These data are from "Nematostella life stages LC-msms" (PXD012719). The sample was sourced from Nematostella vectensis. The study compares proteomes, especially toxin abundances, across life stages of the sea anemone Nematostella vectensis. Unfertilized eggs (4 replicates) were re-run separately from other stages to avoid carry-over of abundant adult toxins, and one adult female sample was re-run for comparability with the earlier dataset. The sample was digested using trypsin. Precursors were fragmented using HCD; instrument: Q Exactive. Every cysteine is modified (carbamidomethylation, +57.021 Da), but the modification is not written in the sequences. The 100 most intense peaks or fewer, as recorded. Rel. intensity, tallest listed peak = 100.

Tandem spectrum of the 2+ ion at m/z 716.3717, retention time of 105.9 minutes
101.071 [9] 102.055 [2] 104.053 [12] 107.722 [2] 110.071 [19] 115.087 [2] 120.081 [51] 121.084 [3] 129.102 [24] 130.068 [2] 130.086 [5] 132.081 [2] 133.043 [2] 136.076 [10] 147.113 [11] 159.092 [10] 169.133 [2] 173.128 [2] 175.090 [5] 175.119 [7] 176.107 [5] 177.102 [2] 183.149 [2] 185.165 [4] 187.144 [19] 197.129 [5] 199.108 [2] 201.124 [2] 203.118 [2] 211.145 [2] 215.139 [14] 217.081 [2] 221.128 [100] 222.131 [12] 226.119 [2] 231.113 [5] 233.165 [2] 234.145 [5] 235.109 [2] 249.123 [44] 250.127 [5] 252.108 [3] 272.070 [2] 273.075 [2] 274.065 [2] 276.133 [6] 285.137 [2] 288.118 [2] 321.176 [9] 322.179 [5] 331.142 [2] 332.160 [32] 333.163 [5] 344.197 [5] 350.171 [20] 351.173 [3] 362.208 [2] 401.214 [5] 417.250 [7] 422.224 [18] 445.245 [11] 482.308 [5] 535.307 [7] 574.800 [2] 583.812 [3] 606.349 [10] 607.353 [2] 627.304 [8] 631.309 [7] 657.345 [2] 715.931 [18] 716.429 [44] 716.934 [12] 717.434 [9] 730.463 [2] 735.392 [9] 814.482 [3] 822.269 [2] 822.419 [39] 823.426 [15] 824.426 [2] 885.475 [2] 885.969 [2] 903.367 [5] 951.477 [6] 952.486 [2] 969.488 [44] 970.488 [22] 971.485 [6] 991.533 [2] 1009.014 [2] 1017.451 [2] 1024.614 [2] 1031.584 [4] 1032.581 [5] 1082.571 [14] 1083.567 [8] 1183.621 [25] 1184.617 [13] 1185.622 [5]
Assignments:
ion	m/z
y1 +K	147.113
y2 +S	234.145
y3 +S	321.176
y4 +T	422.224
y5 +L	535.307
y6 +A	606.349
y7 +E	735.392
y8 +S	822.419
y9 +F	969.488
y10 +L	1082.571
y11 +T	1183.621
b2 +TF	249.123
b3 +T	350.171
y1-H2O	129.102
y1-NH3	130.086
y9-H2O	951.477
b2-H2O	231.113
b3-H2O	332.160
b4-H2O	445.245
a2	221.128
internal-TL-CO	187.144
internal-TL-H2O	197.129
internal-TL	215.139
internal-SE	217.081
internal-FS	235.109
internal-SEA	288.118
internal-FTL-H2O	344.197
internal-FTL	362.208
imm E	102.055
imm F	120.081
imm F 13C	121.084
a2 13C	222.131
b2 13C	250.127
y3 13C	322.179
b3-H2O 13C	333.163
b3 13C	351.173
y6 13C	607.353
y8 13C	823.426
y8 13C2	824.426
y9-H2O 13C	952.486
y9 13C	970.488
y9 13C2	971.485
y10 13C	1083.567
y11 13C	1184.617
y11 13C2	1185.622
Likeliest peptide: TFTLFSEALTSSK (prob. 0.99)
Theoretical neutral mass: 1430.7293 Da
Mass error: -0.3 ppm
Cleavages seen: 11 of 12
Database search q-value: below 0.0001
Observed mass: 1430.729 Da